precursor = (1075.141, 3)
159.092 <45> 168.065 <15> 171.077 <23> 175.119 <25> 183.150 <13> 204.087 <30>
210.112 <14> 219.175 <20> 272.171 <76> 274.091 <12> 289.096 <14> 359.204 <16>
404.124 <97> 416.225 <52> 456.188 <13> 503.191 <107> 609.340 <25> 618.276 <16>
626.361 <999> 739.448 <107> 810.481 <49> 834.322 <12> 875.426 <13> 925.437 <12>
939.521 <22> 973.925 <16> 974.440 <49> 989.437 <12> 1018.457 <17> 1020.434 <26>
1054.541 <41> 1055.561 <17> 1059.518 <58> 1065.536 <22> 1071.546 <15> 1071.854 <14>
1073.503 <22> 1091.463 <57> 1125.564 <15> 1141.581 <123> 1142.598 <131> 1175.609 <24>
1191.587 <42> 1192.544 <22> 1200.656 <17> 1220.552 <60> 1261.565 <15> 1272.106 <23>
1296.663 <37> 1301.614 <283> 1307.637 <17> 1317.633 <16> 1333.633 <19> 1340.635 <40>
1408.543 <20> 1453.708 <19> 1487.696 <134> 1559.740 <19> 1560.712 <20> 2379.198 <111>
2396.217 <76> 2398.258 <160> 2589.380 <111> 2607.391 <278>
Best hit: GVSSC(+57.02)QQC(+57.02)LAVSPMC(+57.02)AWC(+57.02)SDEALPLGSPR
Est. probability: 99%
Formula: C132H211N39O45S5
Matched intensity: 52%
Bonds covered: 15 of 28
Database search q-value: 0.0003
Organism: Homo sapiens
Measured neutral mass: 3222.401 Da
Interpreted peaks: 159.092 Imm-W, 175.119 y1, 272.171 y2, 289.096 internal C(+57.02)Q, 359.204 y3, 416.225 y4, 609.340 y6-NH3, 626.361 y6, 739.448 y7, 810.481 y8, 939.521 y9, 973.925 y17(2+), 1020.434 b9, 1054.541 y10, 1091.463 b10, 1141.581 y11, 1301.614 y12, 1487.696 y13

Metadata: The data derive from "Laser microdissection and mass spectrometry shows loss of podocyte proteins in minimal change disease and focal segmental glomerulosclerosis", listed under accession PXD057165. Biological source: Homo sapiens. The sample: material: kidney glomeruli (laser-microdissected, FFPE biopsy); clinical group: membranous nephropathy. Proteolysis: trypsin. The instrument in this experiment was Q Exactive.